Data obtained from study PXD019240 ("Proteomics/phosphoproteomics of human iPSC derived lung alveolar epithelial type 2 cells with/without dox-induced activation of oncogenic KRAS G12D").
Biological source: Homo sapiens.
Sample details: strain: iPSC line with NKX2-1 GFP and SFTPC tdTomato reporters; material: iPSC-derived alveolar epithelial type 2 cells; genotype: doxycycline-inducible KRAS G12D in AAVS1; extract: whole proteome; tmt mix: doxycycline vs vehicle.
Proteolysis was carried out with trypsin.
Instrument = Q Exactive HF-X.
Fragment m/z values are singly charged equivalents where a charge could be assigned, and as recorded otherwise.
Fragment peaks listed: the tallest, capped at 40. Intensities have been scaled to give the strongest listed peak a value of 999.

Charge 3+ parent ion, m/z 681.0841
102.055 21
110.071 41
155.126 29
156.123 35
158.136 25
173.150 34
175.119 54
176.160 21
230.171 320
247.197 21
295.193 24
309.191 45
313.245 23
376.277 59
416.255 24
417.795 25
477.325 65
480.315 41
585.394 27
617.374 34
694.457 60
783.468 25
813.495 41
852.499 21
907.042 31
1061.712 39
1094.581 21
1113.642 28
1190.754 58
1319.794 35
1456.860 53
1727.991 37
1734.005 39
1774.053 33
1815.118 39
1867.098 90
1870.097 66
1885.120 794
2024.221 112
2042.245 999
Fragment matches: 102.055 -> Imm-E; 110.071 -> Imm-H; 230.171 -> cleaved tag; 376.277 -> y1+; 417.795 -> y3++; 477.325 -> y2+; 585.394 -> b3+; 1061.712 -> y5+; 1094.581 -> b7+; 1190.754 -> y6+; 1319.794 -> y7+; 1456.860 -> y8+
Sequence: LNK(+229.16)HEENLK(+229.16)TK(+229.16) - good, 90%
Modifications: a TMT 6/10/11-plex tag on K3, a TMT 6/10/11-plex tag on K9 and a TMT 6/10/11-plex tag on K11
Elemental formula: C82[13C]12H160N21[15N]3O25
Protein match: Large ribosomal subunit protein uL29 (RPL35, P42766)
Residues: 95-105
Precursor neutral mass: 2040.230 Da
Stretches of unproven order: L1-K3